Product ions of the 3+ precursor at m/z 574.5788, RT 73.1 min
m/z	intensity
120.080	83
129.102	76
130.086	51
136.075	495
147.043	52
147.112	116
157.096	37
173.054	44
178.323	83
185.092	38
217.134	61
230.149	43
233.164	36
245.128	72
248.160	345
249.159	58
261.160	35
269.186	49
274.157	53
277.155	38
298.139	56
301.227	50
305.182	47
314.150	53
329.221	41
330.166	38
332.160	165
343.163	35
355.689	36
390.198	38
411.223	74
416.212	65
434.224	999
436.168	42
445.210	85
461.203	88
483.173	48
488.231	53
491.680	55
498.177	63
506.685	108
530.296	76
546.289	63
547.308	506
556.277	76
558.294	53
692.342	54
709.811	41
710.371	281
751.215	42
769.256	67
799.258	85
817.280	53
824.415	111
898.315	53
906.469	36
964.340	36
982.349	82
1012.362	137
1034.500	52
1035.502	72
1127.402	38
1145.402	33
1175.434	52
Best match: DGSPFIEVNYLGETK with an iron(III) ion in place of three protons (+52.911 Da); the site is not settled (confidence 0.90)
Precursor neutral mass: 1720.715 Da
Identified fragments:
120.080	83	immonium F
129.102	76	y1-H2O+
130.086	51	y1-NH3+
136.075	495	immonium Y
147.043	52	?
147.112	116	y1+
157.096	37	SP-CO internal
173.054	44	b2+
178.323	83	?
185.092	38	SP internal
217.134	61	PF-CO internal
230.149	43	y2-H2O+
233.164	36	FI-CO internal
245.128	72	PF internal
248.160	345	y2+
249.159	58	YL-CO internal
261.160	35	FI internal
269.186	49	?
274.157	53	y5++
277.155	38	YL internal
298.139	56	?
301.227	50	?
305.182	47	?
314.150	53	SPF-H2O internal
329.221	41	?
330.166	38	?
332.160	165	SPF internal
343.163	35	?
355.689	36	y6++
390.198	38	?
411.223	74	?
416.212	65	y4-H2O+
434.224	999	y4+
436.168	42	?
445.210	85	?
461.203	88	?
483.173	48	?
488.231	53	?
491.680	55	?
498.177	63	?
506.685	108	?
530.296	76	?
546.289	63	?
547.308	506	y5+
556.277	76	?
558.294	53	?
692.342	54	?
709.811	41	?
710.371	281	y6+
751.215	42	?
769.256	67	?
799.258	85	?
817.280	53	?
824.415	111	y7+
898.315	53	b8+
906.469	36	?
964.340	36	?
982.349	82	?
1012.362	137	b9+
1034.500	52	?
1035.502	72	?
1127.402	38	?
1145.402	33	?
1175.434	52	?

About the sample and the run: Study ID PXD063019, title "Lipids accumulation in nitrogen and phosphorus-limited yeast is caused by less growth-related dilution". Organisms in this study: Yarrowia lipolytica and Rhodotorula toruloides. Cryomilled cells lysed in SDS, reduced, NEM-alkylated, methanol-chloroform precipitated, UPS2 spiked, LysC/trypsin digested, medium-pH reverse-phase fractionated into 24 fractions; label-free DDA on nLC-1200 with Orbitrap Fusion Lumos, 90-min gradient. Experimental condition: strain: IFO0880; material: cells; method: label-free data-dependent acquisition, Orbitrap Fusion Lumos. Digest: trypsin. Fragmentation used: HCD.